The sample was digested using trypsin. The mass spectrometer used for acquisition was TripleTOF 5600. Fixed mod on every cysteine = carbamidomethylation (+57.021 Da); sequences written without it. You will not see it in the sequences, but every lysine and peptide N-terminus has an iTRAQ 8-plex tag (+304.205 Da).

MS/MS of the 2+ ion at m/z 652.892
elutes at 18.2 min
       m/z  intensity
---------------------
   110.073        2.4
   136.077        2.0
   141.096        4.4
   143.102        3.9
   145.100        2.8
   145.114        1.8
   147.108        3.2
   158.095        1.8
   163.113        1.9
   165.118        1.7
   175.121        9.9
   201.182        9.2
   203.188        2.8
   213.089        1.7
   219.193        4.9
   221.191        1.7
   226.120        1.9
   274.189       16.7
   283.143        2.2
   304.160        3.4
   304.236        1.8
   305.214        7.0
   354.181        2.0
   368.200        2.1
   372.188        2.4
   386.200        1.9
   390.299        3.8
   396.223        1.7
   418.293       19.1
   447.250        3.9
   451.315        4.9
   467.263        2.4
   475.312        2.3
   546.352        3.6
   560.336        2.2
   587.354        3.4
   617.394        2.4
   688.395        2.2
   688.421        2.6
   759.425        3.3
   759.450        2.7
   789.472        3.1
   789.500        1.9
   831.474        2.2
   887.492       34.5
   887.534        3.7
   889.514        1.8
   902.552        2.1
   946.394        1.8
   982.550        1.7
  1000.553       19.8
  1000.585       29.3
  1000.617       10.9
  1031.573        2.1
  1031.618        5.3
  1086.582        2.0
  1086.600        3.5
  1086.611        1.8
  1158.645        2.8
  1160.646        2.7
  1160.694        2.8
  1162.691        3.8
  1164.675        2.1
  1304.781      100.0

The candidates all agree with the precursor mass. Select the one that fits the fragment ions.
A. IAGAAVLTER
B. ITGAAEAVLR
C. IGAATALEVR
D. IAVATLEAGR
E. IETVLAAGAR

Candidate C, IGAATALEVR.

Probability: 99%
Explained peaks: 158.095 -> y(1)-17, 175.121 -> y(1), 274.189 -> y(2), 386.200 -> y(3)-17, 390.299 -> a(1), 418.293 -> b(1), 475.312 -> b(2), 546.352 -> b(3), 587.354 -> y(5), 617.394 -> b(4), 688.395 -> y(6), 759.425 -> y(7), 789.472 -> b(6), 887.492 -> y(9), 902.552 -> b(7), 1031.618 -> b(8), 1304.781 -> precursor